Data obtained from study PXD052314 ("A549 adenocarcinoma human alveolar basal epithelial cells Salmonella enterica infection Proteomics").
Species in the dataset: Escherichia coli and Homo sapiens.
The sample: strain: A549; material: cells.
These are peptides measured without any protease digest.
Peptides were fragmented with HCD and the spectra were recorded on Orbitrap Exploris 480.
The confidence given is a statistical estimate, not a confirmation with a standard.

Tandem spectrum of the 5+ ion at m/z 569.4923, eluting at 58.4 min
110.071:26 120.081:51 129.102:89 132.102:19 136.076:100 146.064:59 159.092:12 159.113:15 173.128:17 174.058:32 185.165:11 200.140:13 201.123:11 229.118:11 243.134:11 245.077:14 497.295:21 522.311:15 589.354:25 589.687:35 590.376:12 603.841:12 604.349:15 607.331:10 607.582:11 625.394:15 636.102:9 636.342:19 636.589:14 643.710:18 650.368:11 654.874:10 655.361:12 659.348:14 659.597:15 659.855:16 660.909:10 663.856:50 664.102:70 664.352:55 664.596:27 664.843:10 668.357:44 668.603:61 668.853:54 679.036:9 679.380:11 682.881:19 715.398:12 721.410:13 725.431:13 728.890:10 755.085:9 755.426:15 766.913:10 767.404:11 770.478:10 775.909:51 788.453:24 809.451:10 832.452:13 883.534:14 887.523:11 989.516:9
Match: [Acetyl]-MEDYTKIEKIGEGTYGVVYKGRHK [0.99]
Mods: acetylation on the N-terminus
Formula: C127H199N33O39S
Calculated mass: 2842.4324 Da
Error: -2.5 ppm
Share of listed intensity explained: 37%
Neutral mass: 2842.425 Da
Residues whose order the peaks leave open: E2-D3, K6-K9, G11-E12, G13-T14, G16-V17, G21-K24
Assigned peaks:
110.071: imm. H
129.102: y1-H2O
136.076: imm. Y
146.064: a1
174.058: b1
497.295: y4
522.311: y9^2+
603.841: y10^2+
625.394: y5
682.881: y12^2+
721.410: y19^3+
755.085: y20^3+
755.426: y20^3+ isotope
767.404: y14-NH3^2+
775.909: y14^2+
788.453: y6
809.451: y21^3+
832.452: y15^2+
887.523: y7